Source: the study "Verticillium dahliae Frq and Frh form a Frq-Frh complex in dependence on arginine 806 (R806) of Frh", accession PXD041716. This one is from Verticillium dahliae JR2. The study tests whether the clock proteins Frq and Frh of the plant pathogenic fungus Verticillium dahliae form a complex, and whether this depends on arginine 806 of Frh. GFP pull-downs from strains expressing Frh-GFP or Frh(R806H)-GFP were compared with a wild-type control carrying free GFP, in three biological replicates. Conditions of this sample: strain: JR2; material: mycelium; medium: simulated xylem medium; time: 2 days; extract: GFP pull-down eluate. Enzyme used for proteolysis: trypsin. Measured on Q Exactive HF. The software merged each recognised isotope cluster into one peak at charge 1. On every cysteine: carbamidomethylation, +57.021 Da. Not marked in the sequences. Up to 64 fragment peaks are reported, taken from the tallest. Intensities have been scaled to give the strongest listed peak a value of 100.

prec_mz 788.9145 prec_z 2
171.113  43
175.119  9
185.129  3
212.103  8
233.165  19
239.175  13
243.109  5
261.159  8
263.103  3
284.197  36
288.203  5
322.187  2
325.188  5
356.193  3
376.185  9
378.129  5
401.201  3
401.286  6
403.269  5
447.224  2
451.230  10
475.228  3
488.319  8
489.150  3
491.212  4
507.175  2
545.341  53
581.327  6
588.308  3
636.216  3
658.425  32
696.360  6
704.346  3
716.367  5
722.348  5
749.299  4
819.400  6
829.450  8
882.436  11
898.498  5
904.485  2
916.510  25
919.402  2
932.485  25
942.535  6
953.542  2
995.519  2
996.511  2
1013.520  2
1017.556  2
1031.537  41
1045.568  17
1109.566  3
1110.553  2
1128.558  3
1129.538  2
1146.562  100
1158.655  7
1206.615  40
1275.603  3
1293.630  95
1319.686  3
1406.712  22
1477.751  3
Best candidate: VALFDDEEIGSLLR - 99%
Modifications: none | Intensity explained: 70% | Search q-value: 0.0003 | Specificity: one end was not made by the enzyme | Residues the ladder does not order: none
Explained peaks:
171.113  43 [b2]
175.119  9 [y1]
185.129  3 [int. AL]
212.103  8 [?]
233.165  19 [int. LF-CO]
239.175  13 [?]
243.109  5 [?]
261.159  8 [int. LF]
263.103  3 [int. FD]
284.197  36 [b3]
288.203  5 [y2]
322.187  2 [?]
325.188  5 [?]
356.193  3 [?]
376.185  9 [int. LFD]
378.129  5 [int. FDD]
401.201  3 [?]
401.286  6 [y3]
403.269  5 [?]
447.224  2 [int. ALFD]
451.230  10 [?]
475.228  3 [?]
488.319  8 [y4]
489.150  3 [int. DDEE]
491.212  4 [int. LFDD]
507.175  2 [int. FDDE]
545.341  53 [y5]
581.327  6 [?]
588.308  3 [?]
636.216  3 [?]
658.425  32 [y6]
696.360  6 [?]
704.346  3 [?]
716.367  5 [?]
722.348  5 [?]
749.299  4 [?]
819.400  6 [?]
829.450  8 [?]
882.436  11 [?]
898.498  5 [y8-H2O]
904.485  2 [?]
916.510  25 [y8]
919.402  2 [b8]
932.485  25 [?]
942.535  6 [?]
953.542  2 [?]
995.519  2 [?]
996.511  2 [?]
1013.520  2 [y9-H2O]
1017.556  2 [?]
1031.537  41 [y9]
1045.568  17 [?]
1109.566  3 [?]
1110.553  2 [?]
1128.558  3 [y10-H2O]
1129.538  2 [y10-NH3]
1146.562  100 [y10]
1158.655  7 [?]
1206.615  40 [?]
1275.603  3 [?]
1293.630  95 [y11]
1319.686  3 [?]
1406.712  22 [y12]
1477.751  3 [y13]